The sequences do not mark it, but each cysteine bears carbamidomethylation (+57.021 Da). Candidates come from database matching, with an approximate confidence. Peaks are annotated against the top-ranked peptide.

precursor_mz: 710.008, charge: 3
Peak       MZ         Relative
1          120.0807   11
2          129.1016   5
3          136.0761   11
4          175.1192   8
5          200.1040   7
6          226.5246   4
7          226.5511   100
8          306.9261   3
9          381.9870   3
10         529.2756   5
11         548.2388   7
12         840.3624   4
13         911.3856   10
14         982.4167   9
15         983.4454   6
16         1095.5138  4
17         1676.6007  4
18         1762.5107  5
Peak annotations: 120.0807 is imm(F), 136.0761 is imm(Y), 175.1192 is y1, 200.1040 is b2, 529.2756 is int. IWTQ, 548.2388 is y5, 840.3624 is y7, 911.3856 is y8, 982.4167 is y9, 1095.5138 is y10
Proposed sequence: AQFASIWTQLAAEYGSNDR, very likely
Mods: none; Elemental formula: C94H138N26O31; Explained intensity: 37%; Cleavages seen: 7 of 18; Protein match: cellulase (FOMPIDRAFT_100175, S8EE09); Location: 133-151; Observed mass: 2127.002 Da; Peptide ends: one end was not made by the enzyme; Order not shown by the fragments: A1-Q2, F3-Q9, E13-Y14, G15-D18

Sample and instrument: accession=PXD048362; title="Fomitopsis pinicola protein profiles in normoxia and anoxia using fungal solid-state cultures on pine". Species sampled: Fomitopsis pinicola. Proteins run briefly into SDS-PAGE, excised as a single band, trypsin digested; peptides analysed by LC-MS/MS on an Orbitrap (Q-Exactive HF / Exploris 480). Proteolytic enzyme: trypsin. The mass spectrometer was Orbitrap Exploris 480.